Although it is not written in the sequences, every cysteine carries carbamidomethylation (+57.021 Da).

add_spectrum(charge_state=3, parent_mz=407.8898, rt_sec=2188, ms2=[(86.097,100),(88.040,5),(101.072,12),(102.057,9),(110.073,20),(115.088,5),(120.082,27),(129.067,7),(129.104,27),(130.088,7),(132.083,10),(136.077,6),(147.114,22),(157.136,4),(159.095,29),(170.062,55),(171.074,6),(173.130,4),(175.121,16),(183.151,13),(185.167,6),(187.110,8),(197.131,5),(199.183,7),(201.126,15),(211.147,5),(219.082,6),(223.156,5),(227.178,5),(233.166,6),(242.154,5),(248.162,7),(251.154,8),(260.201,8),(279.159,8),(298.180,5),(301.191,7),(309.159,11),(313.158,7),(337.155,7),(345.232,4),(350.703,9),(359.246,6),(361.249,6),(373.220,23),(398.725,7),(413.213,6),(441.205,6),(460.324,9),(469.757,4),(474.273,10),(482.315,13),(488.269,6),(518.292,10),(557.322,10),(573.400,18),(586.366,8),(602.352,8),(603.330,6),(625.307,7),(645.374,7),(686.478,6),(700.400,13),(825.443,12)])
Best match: WPLSIHDPTR
Assignment confidence: favoured
Other candidates: none
Peak labels: {"y1": 175.121, "y3": 373.220, "y3(2+)": 187.110, "y5": 625.307, "y5(2+)": 313.158, "y7(2+)": 413.213, "y8(2+)": 469.757, "y9(2+)": 518.292, "a1": 159.095, "int(PLS)": 298.180, "imm L/I": 86.097, "imm D": 88.040, "imm H": 110.073}

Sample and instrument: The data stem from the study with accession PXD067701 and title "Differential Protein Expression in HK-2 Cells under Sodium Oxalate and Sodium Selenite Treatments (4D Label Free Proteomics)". The sample derives from Homo sapiens. The sample: strain: HK-2; material: cells; treatment: sodium oxalate. The proteins underwent trypsin digestion. Instrument = Q Exactive; fragmentation = HCD.